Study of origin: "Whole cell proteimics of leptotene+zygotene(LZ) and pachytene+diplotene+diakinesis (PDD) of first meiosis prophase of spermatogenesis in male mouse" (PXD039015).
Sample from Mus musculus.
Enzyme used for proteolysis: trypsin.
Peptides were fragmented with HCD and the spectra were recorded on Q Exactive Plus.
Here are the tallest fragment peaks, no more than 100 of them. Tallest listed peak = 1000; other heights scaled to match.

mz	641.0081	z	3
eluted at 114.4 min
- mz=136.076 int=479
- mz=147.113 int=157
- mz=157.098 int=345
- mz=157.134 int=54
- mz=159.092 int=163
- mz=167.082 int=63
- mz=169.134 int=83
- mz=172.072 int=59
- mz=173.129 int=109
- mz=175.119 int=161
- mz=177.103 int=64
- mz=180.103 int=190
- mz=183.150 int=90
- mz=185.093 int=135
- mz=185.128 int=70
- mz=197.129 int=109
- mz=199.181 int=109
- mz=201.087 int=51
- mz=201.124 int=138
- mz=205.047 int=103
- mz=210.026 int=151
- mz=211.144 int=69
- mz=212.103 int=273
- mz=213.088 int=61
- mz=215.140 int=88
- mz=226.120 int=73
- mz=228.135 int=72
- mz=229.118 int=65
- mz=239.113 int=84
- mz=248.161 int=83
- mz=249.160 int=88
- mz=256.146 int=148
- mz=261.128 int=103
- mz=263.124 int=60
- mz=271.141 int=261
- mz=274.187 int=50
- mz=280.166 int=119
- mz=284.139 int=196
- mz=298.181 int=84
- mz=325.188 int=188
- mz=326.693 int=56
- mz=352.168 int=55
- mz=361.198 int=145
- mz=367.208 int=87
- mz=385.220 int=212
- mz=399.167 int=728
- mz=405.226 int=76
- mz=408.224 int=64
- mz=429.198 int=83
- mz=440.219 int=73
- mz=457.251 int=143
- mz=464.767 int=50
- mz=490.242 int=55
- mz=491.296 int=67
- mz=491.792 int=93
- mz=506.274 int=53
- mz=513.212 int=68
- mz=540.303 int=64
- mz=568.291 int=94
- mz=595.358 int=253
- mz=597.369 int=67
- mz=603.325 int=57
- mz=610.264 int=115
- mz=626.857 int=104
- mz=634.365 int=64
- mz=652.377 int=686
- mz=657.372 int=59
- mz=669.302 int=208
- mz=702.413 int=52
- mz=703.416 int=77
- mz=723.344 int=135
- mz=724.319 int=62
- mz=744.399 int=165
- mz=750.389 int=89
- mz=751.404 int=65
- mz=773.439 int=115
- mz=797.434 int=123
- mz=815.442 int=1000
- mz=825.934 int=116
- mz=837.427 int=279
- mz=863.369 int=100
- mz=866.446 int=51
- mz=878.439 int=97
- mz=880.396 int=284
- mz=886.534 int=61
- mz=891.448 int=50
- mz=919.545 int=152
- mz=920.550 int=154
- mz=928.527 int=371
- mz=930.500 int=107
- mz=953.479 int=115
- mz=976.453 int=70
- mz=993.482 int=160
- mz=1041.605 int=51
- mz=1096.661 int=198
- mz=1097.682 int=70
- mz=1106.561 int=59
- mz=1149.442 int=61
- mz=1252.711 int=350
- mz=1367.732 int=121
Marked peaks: [(136.076, "imm Y"), (147.113, "y1+"), (157.098, "b2+"), (159.092, "imm W"), (172.072, "internal-GN"), (183.150, "internal-PL-CO"), (185.093, "internal-DP-CO"), (211.144, "internal-PL"), (212.103, "internal-NP"), (213.088, "internal-DP"), (228.135, "internal-NI"), (239.113, "internal-HT"), (248.161, "y2+"), (256.146, "internal-PW-CO"), (271.141, "b3+"), (284.139, "internal-PW"), (298.181, "y5++"), (325.188, "internal-PNI"), (326.693, "y6++"), (367.208, "y3-H2O+"), (385.220, "y3+"), (399.167, "internal-PWD"), (405.226, "internal-GPLH"), (408.224, "y7++"), (464.767, "y8++"), (513.212, "internal-NPWD"), (595.358, "y5+"), (610.264, "internal-PWDPN"), (626.857, "y11++"), (634.365, "y6-H2O+"), (652.377, "y6+"), (669.302, "b6+"), (723.344, "internal-PWDPNI"), (797.434, "y7-H2O+"), (815.442, "y7+"), (825.934, "y14++"), (837.427, "b15++"), (863.369, "b8-NH3+"), (880.396, "b8+"), (928.527, "y8+"), (976.453, "b9-NH3+"), (993.482, "b9+"), (1041.605, "y9+"), (1106.561, "b10+"), (1252.711, "y11+"), (1367.732, "y12+")]
Top candidate: VGNPWDPNILYGPLHTK - 0.99
Mods: none
Elemental formula: C90H133N23O24
Calculated monoisotopic mass: 1919.9894 Da
Mass error: +6.8 ppm
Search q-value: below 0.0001
Taxon: Mus musculus